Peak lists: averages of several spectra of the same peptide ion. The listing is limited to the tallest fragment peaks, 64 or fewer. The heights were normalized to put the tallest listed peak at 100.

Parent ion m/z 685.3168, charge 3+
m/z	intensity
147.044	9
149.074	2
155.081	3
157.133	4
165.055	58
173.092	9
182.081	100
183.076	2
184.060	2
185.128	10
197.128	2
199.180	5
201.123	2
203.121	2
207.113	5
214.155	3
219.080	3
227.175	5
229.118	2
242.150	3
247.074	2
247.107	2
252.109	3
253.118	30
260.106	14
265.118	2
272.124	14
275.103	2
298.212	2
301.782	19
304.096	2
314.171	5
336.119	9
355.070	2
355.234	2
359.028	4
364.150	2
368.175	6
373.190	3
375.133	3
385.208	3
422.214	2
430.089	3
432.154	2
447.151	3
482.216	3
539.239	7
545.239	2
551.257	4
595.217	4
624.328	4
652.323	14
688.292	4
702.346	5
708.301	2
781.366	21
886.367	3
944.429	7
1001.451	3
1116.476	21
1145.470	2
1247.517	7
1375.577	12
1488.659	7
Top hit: MVHNGIEYGDMQLIAEAY - secure
Modifications: none
Chemical formula: C90H136N22O29S2
Share of listed intensity explained: 69%
Taxon: Escherichia coli
Stretches of unproven order: M1-H3, I14-E16
Interpreted peaks:
182.081	y1
253.118	y2
781.366	b7
1116.476	b10
272.124	int(AEA)
652.323	b6
260.106	int(MQ)
1375.577	b12
185.128	int(IA)
336.119	int(YGD)
1247.517	b11
944.429	b8
1488.659	b13
539.239	b5
368.175	b3
199.180	int(LI-CO)
314.171	int(IAE)
227.175	int(LI)
157.133	int(IA-CO)
624.328	a6
688.292	b12 2+
252.109	int(HN)
242.150	int(QL)
385.208	int(IAEA)
214.155	int(QL-CO)
1001.451	b9
482.216	b4
373.190	int(MQL)
375.133	int(DMQ)
219.080	int(DM-CO)
432.154	int(GDMQ)
355.234	int(QLI)
247.074	int(DM)
364.150	y3-H2O
298.212	int(LIA)
203.121	a2
304.096	int(GDM)
422.214	int(HNGI)

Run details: Sample species: Escherichia coli. Ion dissociation was performed by HCD.